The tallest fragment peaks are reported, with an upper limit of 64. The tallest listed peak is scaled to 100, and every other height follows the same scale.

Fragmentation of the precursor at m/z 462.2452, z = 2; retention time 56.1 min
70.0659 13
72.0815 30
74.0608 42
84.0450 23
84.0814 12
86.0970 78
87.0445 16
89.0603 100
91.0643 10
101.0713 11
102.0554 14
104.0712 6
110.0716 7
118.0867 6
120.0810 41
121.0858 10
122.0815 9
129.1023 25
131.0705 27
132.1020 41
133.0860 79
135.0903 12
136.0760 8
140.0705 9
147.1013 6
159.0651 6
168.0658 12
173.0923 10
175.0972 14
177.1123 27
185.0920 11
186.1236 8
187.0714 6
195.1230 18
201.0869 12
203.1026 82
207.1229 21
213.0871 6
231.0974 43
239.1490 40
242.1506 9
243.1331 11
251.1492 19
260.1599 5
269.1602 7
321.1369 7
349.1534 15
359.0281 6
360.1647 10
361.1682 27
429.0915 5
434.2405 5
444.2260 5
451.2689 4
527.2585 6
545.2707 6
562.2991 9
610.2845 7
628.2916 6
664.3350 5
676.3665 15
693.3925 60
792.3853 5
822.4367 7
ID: TEGKTFQL 98%
Modified residues: none; Theoretical neutral mass: 922.4760 Da; Mass error: -0.2 ppm; Share of listed intensity explained: 44%; Cleavages seen: 4 of 7; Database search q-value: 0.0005; Protein match: Glycine--tRNA ligase (GARS1, P41250); Location: 544-551; Organism: Homo sapiens; Order not fixed by the main ion series: G3-F6
Peaks accounted for: {"74.0608": "a1", "84.0450": "immonium E-H2O", "84.0814": "immonium K-NH3", "86.0970": "immonium L/I", "101.0713": "immonium Q", "102.0554": "immonium E", "120.0810": "immonium F", "121.0858": "immonium F isotope", "132.1020": "y1", "203.1026": "a2", "213.0871": "b2-H2O", "231.0974": "b2", "242.1506": "y2-H2O", "243.1331": "y2-NH3", "260.1599": "y2", "434.2405": "internal GKTF", "664.3350": "b6", "676.3665": "y6-NH3", "693.3925": "y6", "792.3853": "b7", "822.4367": "y7"}

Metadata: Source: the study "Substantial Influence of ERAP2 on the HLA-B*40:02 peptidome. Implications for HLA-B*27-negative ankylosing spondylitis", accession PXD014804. The biological source of the sample is Homo sapiens. Conditions of this sample: strain: HMy2.C1R transfected with HLA-B*40:02; material: B lymphoblastoid cells; extract: HLA class I-bound peptides (W6/32 immunoaffinity, acid elution). Measurement was carried out with no protease digestion. The fragmentation method was HCD, and the measurements were made on Q Exactive.